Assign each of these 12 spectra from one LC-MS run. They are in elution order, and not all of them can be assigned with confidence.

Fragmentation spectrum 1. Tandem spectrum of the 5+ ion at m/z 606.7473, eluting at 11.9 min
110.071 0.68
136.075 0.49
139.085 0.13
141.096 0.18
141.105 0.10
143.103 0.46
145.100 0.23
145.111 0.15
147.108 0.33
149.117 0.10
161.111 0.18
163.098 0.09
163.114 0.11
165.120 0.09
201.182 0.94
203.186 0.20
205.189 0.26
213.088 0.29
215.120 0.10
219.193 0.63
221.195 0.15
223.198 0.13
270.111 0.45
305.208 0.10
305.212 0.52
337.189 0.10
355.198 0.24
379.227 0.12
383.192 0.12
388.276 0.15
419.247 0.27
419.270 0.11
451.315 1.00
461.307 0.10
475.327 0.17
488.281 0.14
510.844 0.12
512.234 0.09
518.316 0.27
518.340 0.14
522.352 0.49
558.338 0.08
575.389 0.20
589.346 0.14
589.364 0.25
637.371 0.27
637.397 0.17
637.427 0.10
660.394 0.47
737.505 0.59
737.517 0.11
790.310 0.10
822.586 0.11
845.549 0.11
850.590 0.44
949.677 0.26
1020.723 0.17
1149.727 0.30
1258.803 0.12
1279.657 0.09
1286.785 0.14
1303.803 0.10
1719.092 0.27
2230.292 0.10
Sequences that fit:
* (itraq8)-K(itraq8)IVAEHK(itraq8)PDGLEYDAK(itraq8)	very strong
Bond coverage: 11 of 15 | Stretches of unproven order: P8-E12
Ions assigned: y1 +K(itraq8) (451.315); y2 +A (522.352); y3 +D (637.371); b1 +(itraq8)-K(itraq8) (737.517); b2 +I (850.590); b3 +V (949.677); b3++ (475.327); b4 +A (1020.723); b4++ (510.844); b5 +E (1149.727); b5++ (575.389); b6 +H (1286.785); b7 +K(itraq8) (1719.092); b12 (2230.292); a2 (822.586); a6 (1258.803); PDG internal (270.111); PDGL internal (383.192); PDGLE internal (512.234); H immonium (110.071); Y immonium (136.075); whole tag (305.212)

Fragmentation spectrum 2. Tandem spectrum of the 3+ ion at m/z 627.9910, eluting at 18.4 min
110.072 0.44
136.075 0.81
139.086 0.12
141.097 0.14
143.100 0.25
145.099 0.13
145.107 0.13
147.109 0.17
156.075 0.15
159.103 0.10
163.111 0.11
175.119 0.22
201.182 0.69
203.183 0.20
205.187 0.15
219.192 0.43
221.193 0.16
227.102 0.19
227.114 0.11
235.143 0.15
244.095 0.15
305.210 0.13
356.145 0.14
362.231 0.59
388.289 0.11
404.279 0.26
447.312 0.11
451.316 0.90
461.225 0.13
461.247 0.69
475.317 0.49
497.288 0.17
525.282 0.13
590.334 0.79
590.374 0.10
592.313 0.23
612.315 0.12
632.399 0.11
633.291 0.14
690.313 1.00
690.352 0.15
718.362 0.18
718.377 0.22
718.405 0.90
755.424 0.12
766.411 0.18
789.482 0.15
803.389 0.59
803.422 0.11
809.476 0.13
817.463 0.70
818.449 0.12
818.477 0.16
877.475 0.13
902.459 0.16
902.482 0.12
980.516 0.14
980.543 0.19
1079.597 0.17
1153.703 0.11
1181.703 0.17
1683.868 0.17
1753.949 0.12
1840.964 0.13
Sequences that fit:
* (itraq8)-GIN(deam)QVYVIGGDGTQR	very strong
Bond coverage: 11 of 14 | Stretches of unproven order: G10-D11, G12-Q14
Ions assigned: y1 +R (175.119); y4 +GTQ (461.247); y6 +GD (633.291); y7 +G (690.313); y8 +I (803.389); y9 +V (902.459); b1 +(itraq8)-G (362.231); b2 +I (475.317); b3 +N(deam) (590.334); b4 +Q (718.405); b5 +V (817.463); b6 +Y (980.543); b7 +V (1079.597); a2 (447.312); a5 (789.482); N(deam)Q internal (244.095); Y immonium (136.075); whole tag (305.210); b5 iso1 (818.477)

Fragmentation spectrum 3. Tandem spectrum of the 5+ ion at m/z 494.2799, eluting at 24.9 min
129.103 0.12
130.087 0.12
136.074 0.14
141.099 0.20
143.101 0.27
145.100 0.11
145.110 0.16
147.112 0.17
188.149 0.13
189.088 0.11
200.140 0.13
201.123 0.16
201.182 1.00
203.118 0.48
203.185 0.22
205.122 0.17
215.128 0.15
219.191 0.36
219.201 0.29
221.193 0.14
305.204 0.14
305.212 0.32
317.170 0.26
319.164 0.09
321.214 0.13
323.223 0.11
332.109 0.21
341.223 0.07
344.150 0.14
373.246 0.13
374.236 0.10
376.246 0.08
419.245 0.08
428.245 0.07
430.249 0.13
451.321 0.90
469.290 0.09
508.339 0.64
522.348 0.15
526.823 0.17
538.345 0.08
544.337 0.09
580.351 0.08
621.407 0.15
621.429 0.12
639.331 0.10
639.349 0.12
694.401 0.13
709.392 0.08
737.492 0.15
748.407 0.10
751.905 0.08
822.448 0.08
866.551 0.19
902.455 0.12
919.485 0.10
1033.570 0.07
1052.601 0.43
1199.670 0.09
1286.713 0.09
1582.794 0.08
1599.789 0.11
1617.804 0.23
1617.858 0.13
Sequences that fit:
* (itraq8)-K(itraq8)EADFSTDDIILGK(itraq8) at M+3	very strong
Bond coverage: 12 of 13 | Stretches of unproven order: none
Ions assigned: y1 +K(itraq8) (451.321); y2 +G (508.339); y3 +L (621.429); b1 +(itraq8)-K(itraq8) (737.492); b2 +E (866.551); b3++ +A (469.290); b4 +D (1052.601); b4++ (526.823); b5 +F (1199.670); b6 +S (1286.713); b7++ +T (694.401); b8++ +D (751.905); b9 +D (1617.804); b9-H2O (1599.789); TDD internal (332.109); whole tag (305.212)

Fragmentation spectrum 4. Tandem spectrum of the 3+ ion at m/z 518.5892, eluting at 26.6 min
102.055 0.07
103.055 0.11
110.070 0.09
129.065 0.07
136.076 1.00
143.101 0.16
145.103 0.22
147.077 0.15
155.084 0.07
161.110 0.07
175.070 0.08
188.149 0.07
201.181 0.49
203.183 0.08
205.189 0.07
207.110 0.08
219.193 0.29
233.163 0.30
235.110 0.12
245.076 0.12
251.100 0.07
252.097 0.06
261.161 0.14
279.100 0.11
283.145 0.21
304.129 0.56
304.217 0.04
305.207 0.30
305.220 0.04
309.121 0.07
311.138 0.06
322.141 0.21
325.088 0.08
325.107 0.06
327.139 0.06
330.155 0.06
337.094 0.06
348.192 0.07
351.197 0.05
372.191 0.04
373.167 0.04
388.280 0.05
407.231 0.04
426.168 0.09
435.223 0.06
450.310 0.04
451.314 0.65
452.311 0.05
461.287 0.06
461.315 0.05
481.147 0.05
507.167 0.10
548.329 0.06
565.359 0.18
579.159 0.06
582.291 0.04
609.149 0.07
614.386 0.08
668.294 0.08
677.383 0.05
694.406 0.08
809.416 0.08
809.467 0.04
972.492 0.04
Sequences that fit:
* SSFLFYDENK(itraq8)	very strong
Bond coverage: 8 of 9 | Stretches of unproven order: none
Ions assigned: y1 +K(itraq8) (451.314); y2 +N (565.359); y3 +E (694.406); y4 +D (809.416); y5 +Y (972.492); b2 +SS (175.070); b3 +F (322.141); b4 +L (435.223); b5 +F (582.291); y2-NH3 (548.329); y3-NH3 (677.383); b3-H2O (304.129); a2 (147.077); a4 (407.231); SFL internal (348.192); FYD internal (426.168); E immonium (102.055); Y immonium (136.076); whole tag (305.207); y1 iso1 (452.311)

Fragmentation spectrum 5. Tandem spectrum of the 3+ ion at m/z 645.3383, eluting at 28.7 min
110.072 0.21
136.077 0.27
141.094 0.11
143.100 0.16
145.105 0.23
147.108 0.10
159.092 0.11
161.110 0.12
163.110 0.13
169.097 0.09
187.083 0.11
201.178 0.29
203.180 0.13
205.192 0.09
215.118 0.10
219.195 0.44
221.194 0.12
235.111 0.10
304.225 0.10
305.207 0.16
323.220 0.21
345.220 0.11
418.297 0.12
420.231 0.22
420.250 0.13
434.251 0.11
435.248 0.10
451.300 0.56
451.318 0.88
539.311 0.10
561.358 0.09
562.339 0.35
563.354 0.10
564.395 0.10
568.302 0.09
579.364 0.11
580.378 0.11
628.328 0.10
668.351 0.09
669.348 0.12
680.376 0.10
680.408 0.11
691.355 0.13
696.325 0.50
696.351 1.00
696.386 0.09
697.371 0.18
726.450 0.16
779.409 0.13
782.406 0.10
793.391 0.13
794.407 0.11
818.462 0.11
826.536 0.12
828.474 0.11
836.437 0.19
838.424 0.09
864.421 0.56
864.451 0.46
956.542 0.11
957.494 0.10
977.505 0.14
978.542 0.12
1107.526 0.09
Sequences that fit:
* (itraq8)-DFEPAIETFQK(itraq8) at M+1	strong
Bond coverage: 8 of 10 | Stretches of unproven order: F2-E3, E7-T8
Ions assigned: y1 +K(itraq8) (451.318); y2 +Q (579.364); y3 +F (726.450); y5 +ET (956.542); b1 +(itraq8)-D (420.231); b3 +FE (696.351); b4 +P (793.391); b5 +A (864.451); b6 +I (977.505); y2-H2O (561.358); y2-NH3 (562.339); a2 (539.311); a3 (668.351); a5 (836.437); a3 iso1 (669.348); b4 iso1 (794.407)

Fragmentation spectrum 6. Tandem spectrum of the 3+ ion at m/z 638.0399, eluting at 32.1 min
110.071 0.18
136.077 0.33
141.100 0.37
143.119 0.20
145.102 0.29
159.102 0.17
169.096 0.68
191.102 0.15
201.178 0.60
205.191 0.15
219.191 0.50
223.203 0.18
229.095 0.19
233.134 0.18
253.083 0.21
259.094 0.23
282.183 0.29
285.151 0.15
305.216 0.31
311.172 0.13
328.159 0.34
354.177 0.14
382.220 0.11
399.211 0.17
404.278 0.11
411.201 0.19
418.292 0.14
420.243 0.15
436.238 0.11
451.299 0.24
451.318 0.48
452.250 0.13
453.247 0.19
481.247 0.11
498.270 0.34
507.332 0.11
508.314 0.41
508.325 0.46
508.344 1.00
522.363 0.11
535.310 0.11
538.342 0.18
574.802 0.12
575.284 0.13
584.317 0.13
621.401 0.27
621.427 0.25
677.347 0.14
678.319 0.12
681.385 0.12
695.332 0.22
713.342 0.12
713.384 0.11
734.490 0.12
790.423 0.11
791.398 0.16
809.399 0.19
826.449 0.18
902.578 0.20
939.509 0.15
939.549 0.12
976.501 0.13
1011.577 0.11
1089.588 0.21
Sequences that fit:
* AVNNVNTIIAPALIGK(itraq8)	very strong
Bond coverage: 11 of 15 | Stretches of unproven order: A1-N3, N6-T7, P11-A12
Ions assigned: y1 +K(itraq8) (451.318); y2 +G (508.344); y3 +I (621.427); y4 +L (734.490); y6 +PA (902.578); b3 +AVN (285.151); b4 +N (399.211); b5 +V (498.270); b7 +NT (713.342); b8 +I (826.449); b9 +I (939.509); b5-NH3 (481.247); b7-H2O (695.332); b8-NH3 (809.399); b11-H2O (1089.588); a2 (143.119); IAP internal (282.183); VNN internal (328.159); whole tag (305.216)

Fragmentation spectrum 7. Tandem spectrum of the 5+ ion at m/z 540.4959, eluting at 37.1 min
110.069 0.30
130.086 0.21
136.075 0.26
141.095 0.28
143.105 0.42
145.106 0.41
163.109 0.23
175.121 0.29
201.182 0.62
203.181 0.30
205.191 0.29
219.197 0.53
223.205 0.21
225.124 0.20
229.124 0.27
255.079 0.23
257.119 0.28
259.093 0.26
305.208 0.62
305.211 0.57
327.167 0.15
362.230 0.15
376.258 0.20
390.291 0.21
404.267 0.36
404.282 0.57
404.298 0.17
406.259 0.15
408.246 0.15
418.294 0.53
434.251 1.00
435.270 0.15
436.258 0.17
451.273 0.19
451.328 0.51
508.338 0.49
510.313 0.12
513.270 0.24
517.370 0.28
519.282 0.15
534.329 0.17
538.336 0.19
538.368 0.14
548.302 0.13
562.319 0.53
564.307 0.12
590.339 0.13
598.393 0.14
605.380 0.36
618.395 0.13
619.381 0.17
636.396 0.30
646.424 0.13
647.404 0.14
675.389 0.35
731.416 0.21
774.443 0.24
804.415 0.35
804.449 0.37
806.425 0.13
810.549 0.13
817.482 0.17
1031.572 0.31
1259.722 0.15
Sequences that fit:
* (itraq8)-EQLELNLDGLTTDEAIQGK(itraq8) at M+3	very strong
Bond coverage: 9 of 18 | Stretches of unproven order: L5-N6, L7-D8, G9-I16
Ions assigned: y1 +K(itraq8) (451.328); y2 +G (508.338); y3 +Q (636.396); b1 +(itraq8)-E (434.251); b2 +Q (562.319); b3 +L (675.389); b4 +E (804.449); b6 +LN (1031.572); b8 +LD (1259.722); y3-H2O (618.395); y3-NH3 (619.381); a1 (406.259); a2 (534.329); a3 (647.404); whole tag (305.211)

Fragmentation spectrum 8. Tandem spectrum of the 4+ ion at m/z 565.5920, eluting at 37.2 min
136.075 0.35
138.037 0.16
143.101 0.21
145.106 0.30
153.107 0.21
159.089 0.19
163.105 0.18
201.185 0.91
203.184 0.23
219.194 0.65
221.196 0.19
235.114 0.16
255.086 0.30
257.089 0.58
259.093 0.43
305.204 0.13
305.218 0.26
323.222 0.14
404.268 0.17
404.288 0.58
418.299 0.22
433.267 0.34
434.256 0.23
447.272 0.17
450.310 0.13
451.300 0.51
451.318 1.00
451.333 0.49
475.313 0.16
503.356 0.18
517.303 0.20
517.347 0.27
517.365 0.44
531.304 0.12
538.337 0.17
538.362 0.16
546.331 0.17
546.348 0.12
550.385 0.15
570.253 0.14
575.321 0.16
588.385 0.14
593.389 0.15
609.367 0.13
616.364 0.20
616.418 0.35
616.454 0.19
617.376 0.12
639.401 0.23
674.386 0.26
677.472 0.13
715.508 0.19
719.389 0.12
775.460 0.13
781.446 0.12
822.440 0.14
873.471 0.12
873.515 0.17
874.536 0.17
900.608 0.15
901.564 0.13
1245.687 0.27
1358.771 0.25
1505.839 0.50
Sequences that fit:
* (itraq8)-VLVVAN(deam)PANTNALILK(itraq8)	moderate
* (itraq8)-VLVVANPANTN(deam)ALILK(itraq8)	very weak
* (itraq8)-VLVVANPAN(deam)TNALILK(itraq8)	very weak
* (itraq8)-VLVVANPANTNALILK(itraq8) at M+1	very weak
Ions assigned, taking the likeliest candidate: y1 +K(itraq8) (451.318); y3 +IL (677.472); b1 +(itraq8)-V (404.288); b2 +L (517.365); b3 +V (616.418); b4 +V (715.508); b6 +AN(deam) (901.564)

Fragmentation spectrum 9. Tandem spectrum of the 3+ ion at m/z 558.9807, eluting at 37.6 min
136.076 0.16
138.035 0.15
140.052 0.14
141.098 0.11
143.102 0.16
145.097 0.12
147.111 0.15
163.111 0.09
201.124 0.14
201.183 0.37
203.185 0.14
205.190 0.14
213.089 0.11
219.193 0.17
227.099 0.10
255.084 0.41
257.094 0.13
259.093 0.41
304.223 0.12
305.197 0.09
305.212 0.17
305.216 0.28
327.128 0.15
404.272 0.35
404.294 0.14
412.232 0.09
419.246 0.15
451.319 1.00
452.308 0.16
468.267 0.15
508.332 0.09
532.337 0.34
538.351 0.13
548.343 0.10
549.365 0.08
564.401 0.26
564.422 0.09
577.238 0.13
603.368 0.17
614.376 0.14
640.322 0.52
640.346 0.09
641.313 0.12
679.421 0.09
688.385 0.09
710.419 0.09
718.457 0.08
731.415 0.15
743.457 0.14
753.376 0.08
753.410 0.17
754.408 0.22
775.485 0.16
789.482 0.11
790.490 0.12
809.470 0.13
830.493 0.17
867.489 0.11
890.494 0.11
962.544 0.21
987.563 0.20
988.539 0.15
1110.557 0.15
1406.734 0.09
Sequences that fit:
* (itraq8)-YGDILEDLK(itraq8) at M+1	strong
Bond coverage: 6 of 8 | Stretches of unproven order: G2-D3, L5-E6
Ions assigned: y1 +K(itraq8) (451.319); y2 +L (564.401); y3 +D (679.421); b1 +(itraq8)-Y (468.267); b3 +GD (640.322); b4 +I (753.410); b7 +LED (1110.557); Y immonium (136.076); whole tag (305.212); b4 iso1 (754.408)

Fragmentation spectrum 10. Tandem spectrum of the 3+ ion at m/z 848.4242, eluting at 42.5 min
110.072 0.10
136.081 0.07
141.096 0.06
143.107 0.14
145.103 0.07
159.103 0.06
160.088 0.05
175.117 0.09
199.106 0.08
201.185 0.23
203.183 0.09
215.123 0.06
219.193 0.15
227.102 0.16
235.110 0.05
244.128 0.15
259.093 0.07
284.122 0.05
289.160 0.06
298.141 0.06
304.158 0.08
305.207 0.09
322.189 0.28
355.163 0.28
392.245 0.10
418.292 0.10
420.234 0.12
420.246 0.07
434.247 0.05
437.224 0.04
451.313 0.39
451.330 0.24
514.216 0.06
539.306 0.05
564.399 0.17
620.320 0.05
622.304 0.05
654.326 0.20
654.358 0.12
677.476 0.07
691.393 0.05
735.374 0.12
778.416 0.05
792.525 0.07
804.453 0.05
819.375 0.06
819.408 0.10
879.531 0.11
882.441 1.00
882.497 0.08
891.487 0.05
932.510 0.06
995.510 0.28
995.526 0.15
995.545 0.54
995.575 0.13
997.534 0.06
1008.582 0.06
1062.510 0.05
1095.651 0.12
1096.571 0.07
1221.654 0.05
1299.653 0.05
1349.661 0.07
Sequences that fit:
* (itraq8)-N(deam)SDILPEGLTHELPVADDFR	strong
Bond coverage: 9 of 19 | Stretches of unproven order: S2-D3, L5-L9, T10-E12, P14-D17
Ions assigned: y1 +R (175.117); y2 +F (322.189); y3 +D (437.224); y7 (819.408); y8 +L (932.510); y11 +THE (1299.653); y19++ (1062.510); b1 +(itraq8)-N(deam) (420.234); b3 +SD (622.304); b4 +I (735.374); a1 (392.245); H immonium (110.072)

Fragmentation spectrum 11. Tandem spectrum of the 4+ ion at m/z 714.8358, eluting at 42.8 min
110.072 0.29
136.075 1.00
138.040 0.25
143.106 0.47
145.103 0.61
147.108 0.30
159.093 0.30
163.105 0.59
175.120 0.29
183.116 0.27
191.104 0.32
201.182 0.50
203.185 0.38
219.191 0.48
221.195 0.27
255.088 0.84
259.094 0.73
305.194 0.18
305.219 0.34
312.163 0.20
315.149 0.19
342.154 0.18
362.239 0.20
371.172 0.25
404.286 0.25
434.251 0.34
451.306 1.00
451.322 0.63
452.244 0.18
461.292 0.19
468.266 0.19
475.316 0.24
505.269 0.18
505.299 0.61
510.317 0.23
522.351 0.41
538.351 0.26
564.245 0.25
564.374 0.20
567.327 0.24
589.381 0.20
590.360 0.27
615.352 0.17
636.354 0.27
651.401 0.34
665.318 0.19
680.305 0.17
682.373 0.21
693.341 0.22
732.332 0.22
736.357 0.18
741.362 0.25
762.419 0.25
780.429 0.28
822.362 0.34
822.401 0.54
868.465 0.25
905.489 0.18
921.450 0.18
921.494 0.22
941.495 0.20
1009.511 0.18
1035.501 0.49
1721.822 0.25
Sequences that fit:
* (itraq8)-VTASSGGGGGDAQQSSSSSSTSESK(itraq8) at M+2	weak
Ions assigned: y1 +K(itraq8) (451.322); y2 +S (538.351); b1 +(itraq8)-V (404.286); b8 (921.494); b10 +GG (1035.501); y11-H2O++ (680.305); b17-NH3 (1721.822)

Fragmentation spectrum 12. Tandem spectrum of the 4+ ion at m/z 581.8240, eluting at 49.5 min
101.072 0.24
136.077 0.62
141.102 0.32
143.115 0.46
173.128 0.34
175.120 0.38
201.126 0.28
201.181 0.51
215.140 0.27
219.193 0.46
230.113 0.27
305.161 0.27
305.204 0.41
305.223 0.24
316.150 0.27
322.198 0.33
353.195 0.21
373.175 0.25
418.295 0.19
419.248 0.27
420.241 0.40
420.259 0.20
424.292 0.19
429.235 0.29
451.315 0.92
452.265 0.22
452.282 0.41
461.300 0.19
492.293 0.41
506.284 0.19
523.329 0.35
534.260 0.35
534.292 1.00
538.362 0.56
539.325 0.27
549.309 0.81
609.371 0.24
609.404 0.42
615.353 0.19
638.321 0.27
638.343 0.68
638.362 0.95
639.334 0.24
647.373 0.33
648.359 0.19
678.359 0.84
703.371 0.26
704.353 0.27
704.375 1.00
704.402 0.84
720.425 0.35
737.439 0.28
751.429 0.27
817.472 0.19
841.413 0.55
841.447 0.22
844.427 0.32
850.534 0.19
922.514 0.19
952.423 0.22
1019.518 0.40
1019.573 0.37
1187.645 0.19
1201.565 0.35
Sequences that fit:
* (itraq8)-N(deam)GGLGLSDIITQIQASK(itraq8)	very strong
Bond coverage: 11 of 16 | Stretches of unproven order: S7-D8, I9-Q12
Ions assigned: y1 +K(itraq8) (451.315); y2 +S (538.362); y3 +A (609.371); y3++ (305.204); y4 +Q (737.439); y5 +I (850.534); b1 +(itraq8)-N(deam) (420.241); b3 +GG (534.292); b4 +L (647.373); b5 +G (704.375); b6 +L (817.472); b8 +SD (1019.518); y4-NH3 (720.425); a3 (506.284); LSD internal (316.150); GLSD internal (373.175); LSDI internal (429.235); Q immonium (101.072)

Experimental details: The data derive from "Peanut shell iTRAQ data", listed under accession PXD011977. The analysed material came from Arachis hypogaea. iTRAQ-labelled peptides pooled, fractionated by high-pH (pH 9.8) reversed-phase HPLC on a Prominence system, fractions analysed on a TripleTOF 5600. Sample details: run type: fraction series; material: shell; extract: high-pH reversed-phase peptide fraction; itraq channels: mixed treatment conditions. Digested with trypsin. The spectra were recorded on TripleTOF 5600.